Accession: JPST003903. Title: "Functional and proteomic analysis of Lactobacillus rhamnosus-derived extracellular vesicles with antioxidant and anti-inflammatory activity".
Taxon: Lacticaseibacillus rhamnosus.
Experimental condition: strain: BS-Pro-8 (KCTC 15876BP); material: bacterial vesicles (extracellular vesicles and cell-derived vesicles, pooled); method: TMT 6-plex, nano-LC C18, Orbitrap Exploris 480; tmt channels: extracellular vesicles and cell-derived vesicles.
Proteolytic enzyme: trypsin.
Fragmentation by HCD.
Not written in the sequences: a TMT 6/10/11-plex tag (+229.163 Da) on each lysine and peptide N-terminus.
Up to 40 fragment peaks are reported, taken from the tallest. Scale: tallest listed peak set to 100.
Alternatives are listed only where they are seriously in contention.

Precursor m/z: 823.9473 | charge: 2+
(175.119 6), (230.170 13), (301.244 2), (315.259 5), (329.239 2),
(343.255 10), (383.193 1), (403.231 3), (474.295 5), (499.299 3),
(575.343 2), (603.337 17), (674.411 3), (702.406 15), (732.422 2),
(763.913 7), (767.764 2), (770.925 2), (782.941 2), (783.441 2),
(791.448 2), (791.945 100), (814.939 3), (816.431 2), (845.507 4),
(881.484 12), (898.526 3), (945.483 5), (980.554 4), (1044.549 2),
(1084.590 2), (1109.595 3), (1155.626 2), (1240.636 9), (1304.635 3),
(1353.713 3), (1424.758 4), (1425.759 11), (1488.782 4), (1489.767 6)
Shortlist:
* IMEVPVGEAM[+15.9949]IGR [0.99]
Molecular formula: C68[13C]4H124N17[15N]O21S2
Share of listed intensity explained: 80%
Cleavages seen: 8 of 12
Measured neutral mass: 1645.880 Da
Peak assignments: {"parent-CH4SO++": 791.945, "b3": 603.337, "b4": 702.406, "cleaved tag": 230.170, "y9-CH4SO": 881.484, "b1": 343.255, "y12-CH4SO": 1240.636, "y1": 175.119, "a1": 315.259, "y9": 945.483, "b2": 474.295, "y10-CH4SO": 980.554, "a4": 674.411, "y11-CH4SO": 1109.595, "y5-CH4SO": 499.299, "b6": 898.526, "parent-H2O++": 814.939, "y12": 1304.635, "b8": 1084.590, "a3": 575.343, "y10": 1044.549, "b9": 1155.626, "int(PVGE)": 383.193}